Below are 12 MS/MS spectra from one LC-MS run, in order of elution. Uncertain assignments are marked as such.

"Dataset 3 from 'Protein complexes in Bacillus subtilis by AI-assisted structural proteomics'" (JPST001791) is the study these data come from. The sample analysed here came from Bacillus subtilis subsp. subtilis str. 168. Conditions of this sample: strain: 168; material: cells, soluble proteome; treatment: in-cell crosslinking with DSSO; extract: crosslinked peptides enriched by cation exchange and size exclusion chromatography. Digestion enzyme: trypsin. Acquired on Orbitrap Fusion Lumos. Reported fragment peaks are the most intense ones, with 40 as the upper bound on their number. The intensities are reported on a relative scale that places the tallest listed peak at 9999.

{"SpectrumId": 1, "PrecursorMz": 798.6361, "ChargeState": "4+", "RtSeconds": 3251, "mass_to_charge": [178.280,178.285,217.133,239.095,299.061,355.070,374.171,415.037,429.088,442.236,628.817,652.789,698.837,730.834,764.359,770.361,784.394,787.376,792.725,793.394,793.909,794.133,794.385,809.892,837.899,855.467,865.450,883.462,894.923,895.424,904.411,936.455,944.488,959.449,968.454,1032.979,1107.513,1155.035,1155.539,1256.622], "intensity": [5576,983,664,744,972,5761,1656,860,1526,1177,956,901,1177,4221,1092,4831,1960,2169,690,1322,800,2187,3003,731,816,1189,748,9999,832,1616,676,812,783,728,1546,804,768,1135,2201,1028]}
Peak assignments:
- 374.171: int. PFE
- 442.236: b9^2
- 628.817: b12^2
- 652.789: y12^2
- 698.837: y14-CH4SO^2
- 730.834: y14^2
- 770.361: y21^3
- 784.394: b8
- 787.376: y15^2
- 794.133: precursor-H2O^4
- 794.385: precursor-NH3^4
- 809.892: b15^2
- 837.899: y16^2
- 855.467: a9
- 865.450: b9-H2O
- 883.462: b9
- 894.923: y17^2
- 895.424: y17^2 iso1
- 904.411: y8
- 936.455: y18-CH4SO^2
- 944.488: b18^2
- 959.449: y18-H2O^2
- 968.454: y18^2
- 1032.979: y19^2
- 1155.035: y21^2
- 1155.539: y21^2 iso1
- 1256.622: b12
Peptide call: EAIREAGGVPFEFNTIGVDDGIAM(ox)GHIGM(ox)R, strong, 90%
Formula: C137H215N39O45S2; Calculated monoisotopic mass: 3190.5176 Da; Source protein: Dihydroxy-acid dehydratase (ilvD, P51785); Residues: 62-91

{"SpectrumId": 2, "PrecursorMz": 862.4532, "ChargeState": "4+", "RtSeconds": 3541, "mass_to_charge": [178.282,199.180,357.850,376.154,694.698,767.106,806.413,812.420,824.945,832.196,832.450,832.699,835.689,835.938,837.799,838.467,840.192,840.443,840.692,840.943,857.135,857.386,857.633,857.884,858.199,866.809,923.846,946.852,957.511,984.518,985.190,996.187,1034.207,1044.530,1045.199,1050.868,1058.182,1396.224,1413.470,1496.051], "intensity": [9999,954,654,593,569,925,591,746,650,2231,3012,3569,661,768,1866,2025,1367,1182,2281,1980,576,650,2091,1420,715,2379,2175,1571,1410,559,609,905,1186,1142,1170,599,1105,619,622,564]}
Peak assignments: -
Peptide call: none found

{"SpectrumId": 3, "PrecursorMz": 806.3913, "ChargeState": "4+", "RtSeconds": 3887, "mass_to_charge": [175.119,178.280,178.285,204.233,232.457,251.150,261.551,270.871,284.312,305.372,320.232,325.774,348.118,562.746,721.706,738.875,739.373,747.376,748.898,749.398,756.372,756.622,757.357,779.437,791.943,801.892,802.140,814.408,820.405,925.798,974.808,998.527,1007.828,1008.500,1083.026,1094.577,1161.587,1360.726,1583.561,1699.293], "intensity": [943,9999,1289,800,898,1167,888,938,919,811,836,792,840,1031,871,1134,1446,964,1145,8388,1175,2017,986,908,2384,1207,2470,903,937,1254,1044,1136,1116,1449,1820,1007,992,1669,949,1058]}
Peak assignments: -
Peptide call: no peptide assigned

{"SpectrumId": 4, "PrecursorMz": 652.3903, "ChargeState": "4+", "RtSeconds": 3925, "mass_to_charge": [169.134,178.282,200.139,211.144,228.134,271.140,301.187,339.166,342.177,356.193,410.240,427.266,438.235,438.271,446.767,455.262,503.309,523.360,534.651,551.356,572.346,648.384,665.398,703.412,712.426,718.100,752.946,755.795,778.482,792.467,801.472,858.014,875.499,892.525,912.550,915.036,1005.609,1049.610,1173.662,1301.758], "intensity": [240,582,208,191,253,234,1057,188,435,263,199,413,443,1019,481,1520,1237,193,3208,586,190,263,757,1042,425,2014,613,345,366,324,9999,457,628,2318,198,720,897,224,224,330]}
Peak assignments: -
Peptide call: unknown

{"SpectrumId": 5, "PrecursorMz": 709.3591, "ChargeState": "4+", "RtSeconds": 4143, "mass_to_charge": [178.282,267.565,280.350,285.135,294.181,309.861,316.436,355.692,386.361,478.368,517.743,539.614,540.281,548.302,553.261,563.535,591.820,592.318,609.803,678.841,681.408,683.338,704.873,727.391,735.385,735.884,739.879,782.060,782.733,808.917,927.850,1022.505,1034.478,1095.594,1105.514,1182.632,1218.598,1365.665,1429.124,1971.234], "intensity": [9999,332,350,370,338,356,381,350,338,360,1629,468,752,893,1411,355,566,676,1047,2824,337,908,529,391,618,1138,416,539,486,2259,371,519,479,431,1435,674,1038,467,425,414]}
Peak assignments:
- 517.743: b9^2
- 539.614: y14^3
- 548.302: y10^2
- 553.261: b10^2
- 591.820: y11^2
- 592.318: y11^2 iso1
- 609.803: b11^2
- 678.841: y12^2
- 683.338: b12^2
- 727.391: y6
- 735.385: y13^2
- 739.879: b13^2
- 808.917: y14^2
- 1034.478: b9
- 1095.594: y10
- 1105.514: b10
- 1182.632: y11
- 1218.598: b11
- 1365.665: b12
Peptide call: DLLHDPDIDAIFIC[+71.0371]SPTAVHAQMIK, strong, 90%
Source protein: Uncharacterized oxidoreductase YrbE (yrbE, O05389); Residues: 60-84

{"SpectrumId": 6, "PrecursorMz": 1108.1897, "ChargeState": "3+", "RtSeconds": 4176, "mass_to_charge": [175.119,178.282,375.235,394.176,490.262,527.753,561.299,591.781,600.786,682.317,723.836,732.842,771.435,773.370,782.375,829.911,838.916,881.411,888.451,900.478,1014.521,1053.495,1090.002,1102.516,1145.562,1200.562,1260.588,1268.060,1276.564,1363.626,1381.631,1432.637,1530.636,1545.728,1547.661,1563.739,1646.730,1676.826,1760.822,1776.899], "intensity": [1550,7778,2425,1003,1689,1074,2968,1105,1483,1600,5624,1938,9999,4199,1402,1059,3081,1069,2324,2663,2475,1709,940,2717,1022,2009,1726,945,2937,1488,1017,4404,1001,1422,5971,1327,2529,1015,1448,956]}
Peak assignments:
- 175.119: y1
- 375.235: y3
- 490.262: y4
- 561.299: y5
- 591.781: b12-H2O^2
- 600.786: b12^2
- 682.317: b13^2
- 723.836: b14-H2O^2
- 732.842: b14^2
- 771.435: y7
- 773.370: b15-H2O^2
- 782.375: b15^2
- 829.911: b16-H2O^2
- 838.916: b16^2
- 881.411: b9
- 888.451: b17^2
- 900.478: y8
- 1014.521: y9
- 1053.495: b11
- 1102.516: precursor-NH3^3
- 1145.562: y10
- 1200.562: b12
- 1260.588: y11
- 1268.060: b24-NH3^2
- 1276.564: b24^2
- 1363.626: b13
- 1381.631: b26^2
- 1432.637: y13
- 1530.636: y14-NH3
- 1545.728: b15-H2O
- 1547.661: y14
- 1563.739: b15
- 1646.730: y15
- 1676.826: b16
Peptide call: TGANEHGTITAFYTVLVDGDDMNEPIADTVR, very strong, 99%
Formula: C142H220N38O52S; Calculated monoisotopic mass: 3321.5460 Da; Source protein: Flagellum-specific ATP synthase (fliI, P23445); Residues: 295-325

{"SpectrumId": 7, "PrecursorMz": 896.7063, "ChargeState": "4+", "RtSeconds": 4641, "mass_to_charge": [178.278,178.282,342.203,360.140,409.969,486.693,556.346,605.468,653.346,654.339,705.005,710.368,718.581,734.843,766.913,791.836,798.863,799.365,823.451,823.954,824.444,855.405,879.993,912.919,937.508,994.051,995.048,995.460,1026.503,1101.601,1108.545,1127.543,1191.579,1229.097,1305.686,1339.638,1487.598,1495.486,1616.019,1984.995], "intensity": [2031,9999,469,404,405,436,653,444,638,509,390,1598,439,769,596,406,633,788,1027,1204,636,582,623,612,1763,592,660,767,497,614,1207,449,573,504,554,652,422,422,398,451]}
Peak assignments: -
Peptide call: unidentified

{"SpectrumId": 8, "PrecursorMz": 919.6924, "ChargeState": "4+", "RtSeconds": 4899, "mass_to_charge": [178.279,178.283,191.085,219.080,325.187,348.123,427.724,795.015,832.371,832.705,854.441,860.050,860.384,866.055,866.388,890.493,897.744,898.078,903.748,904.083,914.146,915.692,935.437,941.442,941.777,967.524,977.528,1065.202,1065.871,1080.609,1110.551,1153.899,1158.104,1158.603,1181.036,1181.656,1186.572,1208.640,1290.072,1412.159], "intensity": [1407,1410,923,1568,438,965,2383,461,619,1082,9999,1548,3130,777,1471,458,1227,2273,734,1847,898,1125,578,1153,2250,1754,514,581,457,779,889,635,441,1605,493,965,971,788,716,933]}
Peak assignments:
- 191.085: a2
- 219.080: b2
- 348.123: b3
- 427.724: y8^2
- 832.371: b21^3
- 832.705: b21^3 iso1
- 854.441: y8
- 866.055: b22^3
- 866.388: b22^3 iso1
- 903.748: b23^3
- 904.083: b23^3 iso1
- 941.442: b24^3
- 941.777: b24^3 iso1
- 967.524: y9
- 1080.609: y10
- 1158.603: y20-H2O^2
- 1181.656: y11
- 1290.072: b22-NH3^2
Peptide call: M(ox)AESFQAEEVGFFHIDHFENLTLLPGSTAFFK, weak, 60%

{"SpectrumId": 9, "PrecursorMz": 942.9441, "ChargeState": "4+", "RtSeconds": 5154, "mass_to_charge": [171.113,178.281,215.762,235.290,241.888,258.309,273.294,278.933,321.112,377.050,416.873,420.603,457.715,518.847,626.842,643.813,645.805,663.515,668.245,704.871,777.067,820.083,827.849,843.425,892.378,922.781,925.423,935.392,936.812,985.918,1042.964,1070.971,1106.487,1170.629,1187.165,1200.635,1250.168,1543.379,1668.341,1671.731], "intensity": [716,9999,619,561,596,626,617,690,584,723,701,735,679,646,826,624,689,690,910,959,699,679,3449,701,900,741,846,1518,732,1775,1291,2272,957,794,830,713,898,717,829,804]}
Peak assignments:
- 171.113: b2
- 827.849: y15^2
- 935.392: y17^2
- 985.918: y18^2
- 1070.971: y20^2
- 1106.487: y21^2
Peptide call: AVEAGVDIIDVAVSSMAGLTSQPSASGFYHAM(ox)EGNDR, weak, 60%

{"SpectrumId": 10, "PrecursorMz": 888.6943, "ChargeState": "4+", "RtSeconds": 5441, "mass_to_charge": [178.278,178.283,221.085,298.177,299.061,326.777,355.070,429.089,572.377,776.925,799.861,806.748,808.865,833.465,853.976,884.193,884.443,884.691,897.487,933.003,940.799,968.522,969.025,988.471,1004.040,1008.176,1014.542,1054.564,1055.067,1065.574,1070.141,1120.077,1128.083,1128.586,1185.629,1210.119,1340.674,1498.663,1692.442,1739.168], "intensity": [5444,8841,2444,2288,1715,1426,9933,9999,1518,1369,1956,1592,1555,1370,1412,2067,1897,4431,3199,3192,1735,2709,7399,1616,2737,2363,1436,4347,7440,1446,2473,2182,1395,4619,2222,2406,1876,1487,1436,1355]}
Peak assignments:
- 298.177: b3-H2O
- 572.377: y6
- 806.748: y23^3
- 884.193: precursor-H2O^4
- 884.443: precursor-NH3^4
- 884.691: precursor-NH3^4 iso1
- 897.487: y17^2
- 933.003: y18^2
- 968.522: y19^2
- 1004.040: y20^2
- 1054.564: y21^2
- 1055.067: y21^2 iso1
- 1128.083: y22^2
Peptide call: TTISENNLNFYM(ox)TAAAELLEDHDAVTVVAAAIK, strong, 90%
Formula: C155H247N39O54S; Calculated monoisotopic mass: 3550.7501 Da; Source protein: DEAD-box ATP-dependent RNA helicase CshA (cshA, P96614); Residues: 389-421

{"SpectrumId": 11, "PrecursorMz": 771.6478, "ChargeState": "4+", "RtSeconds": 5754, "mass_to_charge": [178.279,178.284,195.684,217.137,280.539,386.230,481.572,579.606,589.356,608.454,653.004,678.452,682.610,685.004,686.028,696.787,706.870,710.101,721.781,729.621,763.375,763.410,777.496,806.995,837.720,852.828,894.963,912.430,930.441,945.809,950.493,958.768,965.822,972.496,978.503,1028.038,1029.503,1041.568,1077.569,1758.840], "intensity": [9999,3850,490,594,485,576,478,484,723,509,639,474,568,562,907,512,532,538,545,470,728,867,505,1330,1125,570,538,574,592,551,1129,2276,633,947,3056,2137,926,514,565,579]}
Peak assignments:
- 589.356: y5
- 706.870: y12^2
- 763.410: y13^2
- 912.430: b9-H2O
- 930.441: b9
- 978.503: y17^2
- 1028.038: y18^2
- 1029.503: b10
- 1077.569: y19^2
Peptide call: GITLTDDDVVVGMEILEEESHVLIVTEK, weak, 60%

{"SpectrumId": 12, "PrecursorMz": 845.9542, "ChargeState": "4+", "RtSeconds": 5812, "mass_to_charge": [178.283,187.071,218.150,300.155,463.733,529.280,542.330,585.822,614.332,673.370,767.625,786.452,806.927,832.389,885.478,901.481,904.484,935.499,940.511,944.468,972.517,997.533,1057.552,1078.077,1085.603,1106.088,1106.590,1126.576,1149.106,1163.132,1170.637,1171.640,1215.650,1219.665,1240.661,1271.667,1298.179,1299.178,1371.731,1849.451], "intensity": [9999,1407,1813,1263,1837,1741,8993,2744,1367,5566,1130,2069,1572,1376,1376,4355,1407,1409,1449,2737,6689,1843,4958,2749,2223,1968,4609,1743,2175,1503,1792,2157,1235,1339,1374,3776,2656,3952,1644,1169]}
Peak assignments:
- 187.071: int. AD
- 218.150: y2
- 300.155: int. GEL
- 463.733: b9-H2O^2
- 529.280: b10^2
- 542.330: y5
- 585.822: b11^2
- 614.332: b12^2
- 673.370: y6
- 786.452: y7
- 806.927: b17^2
- 901.481: y8
- 935.499: y18^2
- 944.468: b9
- 972.517: y9
- 997.533: b21-NH3^2
- 1057.552: b10
- 1085.603: y10
- 1106.088: y23^2
- 1106.590: y23^2 iso1
- 1170.637: b11
- 1171.640: b11 iso1
- 1240.661: b26^2
- 1271.667: y12
- 1298.179: b27^2
Peptide call: TKNEADATILIGGGGLTGVELVGELADIMPNLAK, strong, 90%
Formula: C147H250N38O50S; Calculated monoisotopic mass: 3379.7909 Da; Source protein: NADH dehydrogenase-like protein YjlD (yjlD, P80861); Residues: 149-182